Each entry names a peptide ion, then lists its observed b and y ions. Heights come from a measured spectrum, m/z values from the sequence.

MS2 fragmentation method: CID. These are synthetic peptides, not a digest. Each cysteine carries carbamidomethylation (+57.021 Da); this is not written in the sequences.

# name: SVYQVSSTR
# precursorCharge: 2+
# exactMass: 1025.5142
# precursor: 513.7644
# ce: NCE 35
|Peak m/z|Rel. Int.|ion|
|:---|:---|:---|
|175.119|263|y1|
|187.108|1116|b2|
|275.153|107|y5^2|
|276.167|472|y2|
|339.182|127|y6^2|
|350.171|761|b3|
|363.199|1637|y3|
|420.714|10000|y7^2|
|450.231|4993|y4|
|470.248|269|y8^2|
|478.230|1151|b4|
|549.299|3191|y5|
|577.298|2360|b5|
|664.330|1100|b6|
|677.358|2059|y6|
|751.362|219|b7|
|840.421|5068|y7|
|852.410|207|b8|
|939.489|5|y8|

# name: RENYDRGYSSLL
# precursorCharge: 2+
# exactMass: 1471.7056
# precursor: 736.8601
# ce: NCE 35
|Peak m/z|Rel. Int.|ion|
|:---|:---|:---|
|245.186|192|y2|
|286.151|481|b2|
|332.218|68|y3|
|398.222|9|y7^2|
|400.194|315|b3|
|417.696|1084|b6^2|
|419.250|146|y4|
|446.207|331|b7^2|
|455.735|20|y8^2|
|527.739|675|b8^2|
|563.257|693|b4|
|571.255|703|b9^2|
|582.313|145|y5|
|594.288|20|y10^2|
|614.771|1619|b10^2|
|639.335|90|y6|
|671.313|3843|b11^2|
|678.284|10000|b5|
|795.436|8696|y7|
|834.385|456|b6|
|891.407|33|b7|
|910.463|398|y8|
|1054.470|44|b8|
|1073.526|305|y9|
|1141.502|15|b9|
|1187.569|837|y10|
|1228.534|16|b10|
|1316.612|539|y11|
|1341.618|4|b11|

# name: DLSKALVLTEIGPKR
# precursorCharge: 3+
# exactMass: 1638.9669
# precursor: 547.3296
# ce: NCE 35
|Peak m/z|Rel. Int.|ion|
|:---|:---|:---|
|175.119|646|y1|
|200.637|166|y3^2|
|222.626|16|b4^2|
|229.118|1443|b2|
|229.148|1443|y4^2|
|258.145|40|b5^2|
|303.214|188|y2|
|314.687|119|b6^2|
|316.150|323|b3|
|350.211|429|y6^2|
|364.221|99|b7^2|
|400.735|5586|y7^2|
|420.763|96|b8^2|
|444.245|318|b4|
|457.277|10000|y8^2|
|457.288|10000|y4|
|506.811|1399|y9^2|
|515.282|769|b5|
|535.808|525|b10^2|
|563.353|1541|y10^2|
|570.372|4373|y5|
|592.350|202|b11^2|
|598.872|3972|y11^2|
|620.861|1754|b12^2|
|628.366|1015|b6|
|662.919|1686|y12^2|
|669.387|154|b13^2|
|699.415|2852|y6|
|706.435|5840|y13^2|
|727.435|2478|b7|
|733.435|144|b14^2|
|800.462|2462|y7|
|840.519|1508|b8|
|913.547|871|y8|
|941.567|422|b9|
|1012.615|339|y9|
|1070.609|1378|b10|
|1125.699|74|y10|
|1183.693|86|b11|
|1196.736|69|y11|
|1240.715|38|b12|
|1324.831|2|y12|

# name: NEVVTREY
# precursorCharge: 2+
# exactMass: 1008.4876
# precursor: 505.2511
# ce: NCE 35
|Peak m/z|Rel. Int.|ion|
|:---|:---|:---|
|182.081|921|y1|
|244.093|4775|b2|
|311.124|816|y2|
|334.174|45|y5^2|
|343.161|7275|b3|
|350.193|148|b6^2|
|383.708|135|y6^2|
|414.714|1224|b7^2|
|442.230|2396|b4|
|448.230|159|y7^2|
|467.225|1115|y3|
|543.277|449|b5|
|568.273|5059|y4|
|667.341|10000|y5|
|699.378|2581|b6|
|766.409|7061|y6|
|828.421|1517|b7|
|895.452|53|y7|

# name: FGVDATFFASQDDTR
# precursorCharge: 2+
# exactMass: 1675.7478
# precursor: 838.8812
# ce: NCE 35
|Peak m/z|Rel. Int.|ion|
|:---|:---|:---|
|276.167|1355|y2|
|304.166|232|b3|
|391.194|825|y3|
|419.193|933|b4|
|470.212|28|y8^2|
|490.230|515|b5|
|506.221|1190|y4|
|543.746|51|y9^2|
|591.277|599|b6|
|594.270|46|y10^2|
|629.789|19|y11^2|
|634.279|1619|y5|
|687.302|93|y12^2|
|721.311|8428|y6|
|736.836|166|y13^2|
|738.346|1416|b7|
|765.347|85|y14^2|
|792.348|7388|y7|
|885.414|1083|b8|
|939.417|10000|y8|
|956.451|1598|b9|
|1043.483|414|b10|
|1086.485|6772|y9|
|1171.542|583|b11|
|1187.533|4668|y10|
|1258.570|1520|y11|
|1286.569|483|b12|
|1373.597|1238|y12|
|1401.596|1182|b13|
|1472.665|25|y13|
|1502.643|214|b14|
|1529.687|22|y14|

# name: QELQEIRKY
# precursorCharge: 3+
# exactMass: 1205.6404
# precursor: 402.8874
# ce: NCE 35
|Peak m/z|Rel. Int.|ion|
|:---|:---|:---|
|155.592|2|y2^2|
|182.081|684|y1|
|233.642|2|y3^2|
|354.706|3745|y5^2|
|371.193|370|b3|
|418.735|3945|y6^2|
|449.243|1038|b7^2|
|466.277|696|y3|
|475.277|6406|y7^2|
|499.251|25|b4|
|513.291|10000|b8^2|
|539.798|476|y8^2|
|579.361|475|y4|
|628.294|175|b5|
|708.404|414|y5|
|741.378|4|b6|
|836.462|4|y6|
|897.479|22|b7|
|949.547|1|y7|
|1025.574|1|b8|

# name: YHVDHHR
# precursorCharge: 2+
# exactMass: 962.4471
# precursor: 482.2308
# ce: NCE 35
|Peak m/z|Rel. Int.|ion|
|:---|:---|:---|
|175.119|1127|y1|
|258.116|206|b4^2|
|301.130|7769|b2|
|312.178|1179|y2|
|332.170|203|y5^2|
|395.175|137|b6^2|
|400.198|6147|b3|
|400.699|6147|y6^2|
|449.237|5068|y3|
|515.225|2454|b4|
|564.264|3538|y4|
|652.284|851|b5|
|663.332|10000|y5|
|789.343|1361|b6|
|800.391|115|y6|

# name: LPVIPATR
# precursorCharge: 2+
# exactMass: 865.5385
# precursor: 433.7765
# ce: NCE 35
|Peak m/z|Rel. Int.|ion|
|:---|:---|:---|
|175.119|34|y1|
|211.144|1048|b2|
|222.632|326|y4^2|
|276.167|39|y2|
|279.174|45|y5^2|
|310.213|2267|b3|
|328.708|74|y6^2|
|347.204|100|y3|
|377.235|10000|y7^2|
|423.297|2517|b4|
|444.257|6665|y4|
|520.349|40|b5|
|557.341|2234|y5|
|591.386|42|b6|
|656.409|3591|y6|
|692.434|22|b7|
|753.462|381|y7|